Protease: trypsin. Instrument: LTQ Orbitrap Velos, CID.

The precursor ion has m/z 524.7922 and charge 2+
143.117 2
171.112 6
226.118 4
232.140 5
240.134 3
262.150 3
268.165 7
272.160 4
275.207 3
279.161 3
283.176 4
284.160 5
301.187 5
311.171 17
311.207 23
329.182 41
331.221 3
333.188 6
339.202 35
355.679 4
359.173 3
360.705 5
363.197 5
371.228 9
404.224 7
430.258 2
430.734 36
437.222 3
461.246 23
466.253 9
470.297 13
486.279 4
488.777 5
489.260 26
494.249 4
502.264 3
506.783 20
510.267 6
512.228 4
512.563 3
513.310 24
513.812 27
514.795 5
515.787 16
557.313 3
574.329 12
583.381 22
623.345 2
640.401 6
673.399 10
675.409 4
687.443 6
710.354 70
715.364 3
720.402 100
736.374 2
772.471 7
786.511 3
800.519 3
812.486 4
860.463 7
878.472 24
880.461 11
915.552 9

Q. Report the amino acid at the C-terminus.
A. Arginine, symbol R.

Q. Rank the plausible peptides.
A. VAGTPLFTSR, 99%

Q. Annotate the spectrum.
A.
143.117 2 a2
171.112 6 b2
226.118 4 n/a
232.140 5 n/a
240.134 3 n/a
262.150 3 y2
268.165 7 n/a
272.160 4 n/a
275.207 3 n/a
279.161 3 n/a
283.176 4 n/a
284.160 5 n/a
301.187 5 a4
311.171 17 b4-H2O
311.207 23 n/a
329.182 41 b4
331.221 3 n/a
333.188 6 n/a
339.202 35 n/a
355.679 4 n/a
359.173 3 n/a
360.705 5 y6^2+
363.197 5 y3
371.228 9 n/a
404.224 7 n/a
430.258 2 n/a
430.734 36 y8-H2O^2+
437.222 3 n/a
461.246 23 n/a
466.253 9 y9-H2O^2+
470.297 13 n/a
486.279 4 n/a
488.777 5 n/a
489.260 26 n/a
494.249 4 n/a
502.264 3 n/a
506.783 20 n/a
510.267 6 y4
512.228 4 n/a
512.563 3 n/a
513.310 24 n/a
513.812 27 n/a
514.795 5 n/a
515.787 16 precursor-H2O^2+
557.313 3 n/a
574.329 12 n/a
583.381 22 n/a
623.345 2 y5
640.401 6 n/a
673.399 10 n/a
675.409 4 n/a
687.443 6 n/a
710.354 70 n/a
715.364 3 n/a
720.402 100 y6
736.374 2 n/a
772.471 7 n/a
786.511 3 n/a
800.519 3 n/a
812.486 4 n/a
860.463 7 y8-H2O
878.472 24 y8
880.461 11 n/a
915.552 9 n/a

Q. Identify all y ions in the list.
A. y2, y3, y4, y5, y6 and y8.